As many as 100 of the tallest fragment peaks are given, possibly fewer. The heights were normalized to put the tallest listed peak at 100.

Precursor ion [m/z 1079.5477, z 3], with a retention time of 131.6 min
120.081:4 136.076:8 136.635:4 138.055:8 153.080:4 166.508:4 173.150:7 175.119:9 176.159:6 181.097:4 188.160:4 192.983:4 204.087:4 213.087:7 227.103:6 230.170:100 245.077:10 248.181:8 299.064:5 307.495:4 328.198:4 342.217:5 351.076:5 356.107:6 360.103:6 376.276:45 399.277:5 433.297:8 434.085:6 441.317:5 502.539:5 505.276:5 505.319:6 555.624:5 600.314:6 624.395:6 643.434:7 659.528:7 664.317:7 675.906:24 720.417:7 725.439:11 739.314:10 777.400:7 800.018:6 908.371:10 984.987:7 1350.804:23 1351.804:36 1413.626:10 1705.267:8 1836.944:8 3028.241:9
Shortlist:
1. (+229.16)-TEM(+15.99)GLT(+79.97)EEDEDVLVPVYK(+229.16)EEK(+229.16) - 90%
PTMs: a TMT 6/10/11-plex tag on the N-terminus, oxidation on M3, phosphorylation on T6, a TMT 6/10/11-plex tag on K18 and a TMT 6/10/11-plex tag on K21; Calculated mass: 3235.6067 Da; Backbone bonds with an ion: 6 of 20; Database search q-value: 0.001; Observed mass: 3235.621 Da; Stretches of unproven order: T1-G4, T6-L13, P15-E19
Annotated peaks: imm(Y) (136.076) | tag ion (230.170) | internal DED (360.103) | y1 (376.276) | y2 (505.319) | b4 (664.317) | y7^2+ (675.906) | y8^2+ (725.439) | b5 (777.400) | y7 (1350.804) | y7 M+1 (1351.804)

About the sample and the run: Sample organism: Arabidopsis thaliana. The sample: material: leaf thylakoid membrane; extract: phosphopeptides (Fe3+-NTA IMAC enrichment); fraction: 03. The enzyme used for digestion was trypsin. The instrument was Q Exactive.